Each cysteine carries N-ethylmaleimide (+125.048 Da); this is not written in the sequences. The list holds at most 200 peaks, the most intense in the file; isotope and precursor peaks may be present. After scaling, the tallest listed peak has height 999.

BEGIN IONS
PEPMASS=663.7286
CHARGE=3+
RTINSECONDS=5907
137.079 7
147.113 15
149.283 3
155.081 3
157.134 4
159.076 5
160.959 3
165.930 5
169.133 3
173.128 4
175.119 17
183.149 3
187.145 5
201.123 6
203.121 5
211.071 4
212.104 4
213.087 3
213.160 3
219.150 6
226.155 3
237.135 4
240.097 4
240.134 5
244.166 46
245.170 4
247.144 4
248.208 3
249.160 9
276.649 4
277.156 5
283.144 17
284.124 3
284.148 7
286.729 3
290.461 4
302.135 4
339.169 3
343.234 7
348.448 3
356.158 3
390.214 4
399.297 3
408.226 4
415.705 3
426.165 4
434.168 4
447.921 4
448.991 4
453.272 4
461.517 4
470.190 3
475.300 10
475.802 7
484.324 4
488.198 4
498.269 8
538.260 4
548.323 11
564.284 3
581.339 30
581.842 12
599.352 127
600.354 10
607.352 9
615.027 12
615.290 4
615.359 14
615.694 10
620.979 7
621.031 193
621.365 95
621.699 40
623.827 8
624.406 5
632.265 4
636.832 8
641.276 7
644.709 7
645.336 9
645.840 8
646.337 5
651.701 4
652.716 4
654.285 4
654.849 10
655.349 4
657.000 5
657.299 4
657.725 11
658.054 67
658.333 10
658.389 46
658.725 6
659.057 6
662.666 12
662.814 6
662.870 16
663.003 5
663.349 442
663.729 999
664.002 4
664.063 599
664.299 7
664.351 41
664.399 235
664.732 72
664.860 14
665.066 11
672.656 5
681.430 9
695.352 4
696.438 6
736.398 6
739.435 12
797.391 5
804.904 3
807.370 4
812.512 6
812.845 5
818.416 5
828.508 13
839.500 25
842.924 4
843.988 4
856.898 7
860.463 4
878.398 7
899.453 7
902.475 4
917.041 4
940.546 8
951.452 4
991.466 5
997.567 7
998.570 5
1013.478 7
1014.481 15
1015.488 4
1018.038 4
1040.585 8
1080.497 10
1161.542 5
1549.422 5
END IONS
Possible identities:
  RLLELAPRPDVAQQVRK [probable]
Elemental formula: C87H153N29O24
Calculated mass: 1988.1643 Da
Precursor error: -0.2 ppm
Matched intensity: 56%
Order taken from the database: L2-E4, L5-A6, P7-R8, P9-D10, V11-V15
Peaks accounted for: [(147.113, "y1"), (475.300, "b8(2+)"), (475.802, "b8(2+) 13C"), (581.339, "b10(2+)"), (581.842, "b10(2+) 13C"), (657.725, "precursor-18(3+)"), (658.054, "precursor-17(3+)"), (658.389, "precursor-17(3+) 13C"), (658.725, "precursor-17(3+) 13C2"), (659.057, "precursor-17(3+) 13C3"), (663.729, "precursor(3+)"), (664.063, "precursor(3+) 13C"), (664.399, "precursor(3+) 13C2"), (664.732, "precursor(3+) 13C3"), (696.438, "b6"), (739.435, "y13(2+)"), (828.508, "y7"), (843.988, "b15(2+)"), (917.041, "y16(2+)"), (1040.585, "y9")]

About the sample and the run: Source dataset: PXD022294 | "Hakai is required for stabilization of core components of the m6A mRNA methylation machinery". Taxon: Drosophila melanogaster. Conditions of this sample: strain: S2R+; material: cells; genotype: control knockdown (lacZ dsRNA). Digest: trypsin. Instrument and fragmentation method: Q Exactive Plus, HCD.